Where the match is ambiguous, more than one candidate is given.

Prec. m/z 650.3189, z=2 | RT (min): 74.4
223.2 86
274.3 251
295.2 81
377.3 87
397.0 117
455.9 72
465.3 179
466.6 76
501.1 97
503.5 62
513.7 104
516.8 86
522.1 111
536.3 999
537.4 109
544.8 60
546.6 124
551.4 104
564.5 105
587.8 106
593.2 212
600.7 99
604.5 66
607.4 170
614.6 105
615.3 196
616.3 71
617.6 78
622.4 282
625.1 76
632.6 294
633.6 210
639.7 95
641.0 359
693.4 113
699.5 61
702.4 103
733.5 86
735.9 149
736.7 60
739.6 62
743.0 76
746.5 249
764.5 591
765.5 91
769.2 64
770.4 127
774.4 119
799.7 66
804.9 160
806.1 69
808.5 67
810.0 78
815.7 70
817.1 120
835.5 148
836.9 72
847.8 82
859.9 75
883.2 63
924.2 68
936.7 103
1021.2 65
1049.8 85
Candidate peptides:
* VTYTPMAPGSYL | moderate
Peak labels:
ion	m/z
y2	295.2
b4	465.3
y5	536.3
y5 isotope	537.4
y6	607.4
parent-H2O++	641.0
b6	693.4
b7-H2O	746.5
b7	764.5
b7 isotope	765.5
y8	835.5

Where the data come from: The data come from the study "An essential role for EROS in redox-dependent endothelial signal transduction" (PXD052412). The sample was taken from Homo sapiens. Sample conditions: strain: HUVEC; material: cells. Enzyme: trypsin. Tandem mass spectra were obtained on LTQ Orbitrap Elite by means of CID fragmentation. The fragment scans are low resolution (about ±0.5 m/z).